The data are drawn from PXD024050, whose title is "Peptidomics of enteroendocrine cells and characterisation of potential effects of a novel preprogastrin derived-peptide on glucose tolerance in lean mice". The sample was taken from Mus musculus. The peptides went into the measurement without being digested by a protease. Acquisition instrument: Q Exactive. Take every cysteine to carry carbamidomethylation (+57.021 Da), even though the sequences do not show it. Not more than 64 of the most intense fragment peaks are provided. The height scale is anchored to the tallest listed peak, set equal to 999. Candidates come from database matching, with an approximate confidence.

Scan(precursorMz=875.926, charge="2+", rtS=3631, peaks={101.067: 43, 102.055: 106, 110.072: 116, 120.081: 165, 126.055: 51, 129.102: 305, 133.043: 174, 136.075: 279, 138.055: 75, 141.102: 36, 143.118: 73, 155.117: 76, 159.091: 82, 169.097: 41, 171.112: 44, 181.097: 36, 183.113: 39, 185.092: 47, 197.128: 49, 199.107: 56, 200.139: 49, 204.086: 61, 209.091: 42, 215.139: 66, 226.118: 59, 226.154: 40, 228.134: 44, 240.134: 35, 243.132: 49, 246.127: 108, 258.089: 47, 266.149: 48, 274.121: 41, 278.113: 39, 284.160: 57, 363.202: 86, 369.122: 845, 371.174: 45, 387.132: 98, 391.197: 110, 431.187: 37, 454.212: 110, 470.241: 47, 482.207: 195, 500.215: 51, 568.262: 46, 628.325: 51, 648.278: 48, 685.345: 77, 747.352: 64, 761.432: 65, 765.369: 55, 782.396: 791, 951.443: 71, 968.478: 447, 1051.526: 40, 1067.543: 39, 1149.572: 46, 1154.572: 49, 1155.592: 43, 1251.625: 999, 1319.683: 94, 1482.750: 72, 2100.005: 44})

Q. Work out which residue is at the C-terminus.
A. V (valine).

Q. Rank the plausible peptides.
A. EPCLPSVWPGPCRPV
Confidence: confident, 99%
Other possibilities: none found

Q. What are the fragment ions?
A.
215.14 y_2
628.33 y_5
685.35 y_6
782.40 y_7
968.48 y_8
1067.54 y_9
1154.57 y_10
1251.63 y_11
387.13 b_3
500.22 b_4
197.13 y_2-H2O
209.09 b_2-H2O
369.12 b_3-H2O
482.21 b_4-H2O
765.37 b_7-H2O
951.44 b_8-H2O
102.06 a_1
199.11 a_2
185.09 int PS
246.13 int CL-CO
258.09 int PC
266.15 int PSV-H2O
274.12 int CL
284.16 int PSV
371.17 int PCL
470.24 int PSVW
568.26 int PGPCR
133.04 C(cam) immonium
159.09 W immonium

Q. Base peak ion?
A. The peak at m/z 1251.625 comes from y_11, that is, the last 11 residues (PSVWPGPCRPV), charge 1+.